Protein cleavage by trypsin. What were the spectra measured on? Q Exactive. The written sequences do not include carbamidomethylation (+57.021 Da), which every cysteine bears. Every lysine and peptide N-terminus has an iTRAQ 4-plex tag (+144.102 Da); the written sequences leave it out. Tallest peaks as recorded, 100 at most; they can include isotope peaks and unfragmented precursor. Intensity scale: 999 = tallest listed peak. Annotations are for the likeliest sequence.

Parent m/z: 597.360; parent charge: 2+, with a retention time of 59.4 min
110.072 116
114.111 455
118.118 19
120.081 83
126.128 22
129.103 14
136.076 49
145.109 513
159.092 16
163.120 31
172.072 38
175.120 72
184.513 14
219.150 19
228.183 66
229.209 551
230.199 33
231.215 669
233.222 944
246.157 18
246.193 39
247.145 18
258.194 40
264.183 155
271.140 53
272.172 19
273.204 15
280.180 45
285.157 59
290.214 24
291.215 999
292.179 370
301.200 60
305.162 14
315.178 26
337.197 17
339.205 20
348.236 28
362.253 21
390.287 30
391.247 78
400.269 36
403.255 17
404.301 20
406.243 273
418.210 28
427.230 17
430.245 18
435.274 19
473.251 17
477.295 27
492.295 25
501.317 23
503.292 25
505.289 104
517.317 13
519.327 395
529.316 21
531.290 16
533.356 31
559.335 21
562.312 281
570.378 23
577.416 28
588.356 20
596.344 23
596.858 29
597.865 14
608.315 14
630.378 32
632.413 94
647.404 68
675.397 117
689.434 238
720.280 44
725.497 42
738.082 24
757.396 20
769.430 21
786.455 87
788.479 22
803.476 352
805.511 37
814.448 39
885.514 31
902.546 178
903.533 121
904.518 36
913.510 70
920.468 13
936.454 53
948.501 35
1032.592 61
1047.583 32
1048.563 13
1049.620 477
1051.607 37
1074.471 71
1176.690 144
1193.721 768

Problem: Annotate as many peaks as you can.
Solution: 291.215 y1 +K | 406.243 y2 +D | 519.327 y3 +L | 632.413 y4 +I | 689.434 y5 +G | 803.476 y6 +N | 902.546 y7 +V | 292.179 b1 +F | 391.247 b2 +V | 505.289 b3 +N | 562.312 b4 +G | 675.397 b5 +I | 788.479 b6 +L | 273.204 y1-H2O | 501.317 y3-H2O | 786.455 y6-NH3 | 885.514 y7-NH3 | 264.183 a1 | 477.295 a3 | 647.404 a5 | 588.356 prec-H2O^2 | 1193.721 prec | 271.140 internal-VNG | 285.157 internal-NGI | 120.081 immonium F | 145.109 intact tag | 114.111 tag reporter

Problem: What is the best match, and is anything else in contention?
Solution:
1. FVNGILDK | 0.99

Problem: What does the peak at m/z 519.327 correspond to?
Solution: m/z 519.327: y3, the last 3 residues (LDK), charge 1+.